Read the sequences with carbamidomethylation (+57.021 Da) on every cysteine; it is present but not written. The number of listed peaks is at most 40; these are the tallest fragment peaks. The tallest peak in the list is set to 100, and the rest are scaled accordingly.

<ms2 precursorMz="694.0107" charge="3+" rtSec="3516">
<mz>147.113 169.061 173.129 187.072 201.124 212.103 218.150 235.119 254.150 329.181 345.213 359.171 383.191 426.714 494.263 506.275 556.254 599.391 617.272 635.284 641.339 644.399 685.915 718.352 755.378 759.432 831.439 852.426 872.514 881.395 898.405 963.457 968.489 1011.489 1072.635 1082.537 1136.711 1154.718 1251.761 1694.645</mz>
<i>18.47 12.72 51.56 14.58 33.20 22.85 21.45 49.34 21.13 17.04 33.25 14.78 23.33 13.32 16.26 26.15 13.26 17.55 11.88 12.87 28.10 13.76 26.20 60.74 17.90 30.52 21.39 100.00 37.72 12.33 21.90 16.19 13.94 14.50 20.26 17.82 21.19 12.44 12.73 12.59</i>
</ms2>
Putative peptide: EGITNYHTIAQPNFFEAK (good, 90%)
Modifications: none
Molecular formula: C95H138N24O29
Monoisotopic mass: 2079.0062 Da
Error: +2.0 ppm
Intensity explained: 46%
Cleavages seen: 7 of 17
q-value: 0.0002
Protein: Tiggrin (Tig, Q9VMD9)
Measured neutral mass: 2079.010 Da
Order not fixed by the main ion series: E1-G2, I3-Q11, F15-E16
Ion assignments:
| m/z | ion |
|---|---|
| 147.113 | y1 |
| 218.150 | y2 |
| 494.263 | y4 |
| 641.339 | y5 |
| 755.378 | y6 |
| 852.426 | y7 |
| 426.714 | y7 2+ |
| 187.072 | b2 |
| 201.124 | y2-NH3 |
| 329.181 | y3-H2O |
| 963.457 | y8-NH3 |
| 169.061 | b2-H2O |
| 383.191 | b4-H2O |
| 898.405 | b8-H2O |
| 1011.489 | b9-H2O |
| 1082.537 | b10-H2O |
| 212.103 | internal PN |
| 359.171 | internal PNF |
| 635.284 | internal PNFFE |

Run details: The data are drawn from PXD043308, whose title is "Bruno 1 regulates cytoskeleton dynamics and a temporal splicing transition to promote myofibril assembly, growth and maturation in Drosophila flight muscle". Material from Drosophila melanogaster was analysed. Conditions of this sample: material: flight muscle. The protease used was trypsin. Acquisition details: instrument Q Exactive HF, fragmentation HCD.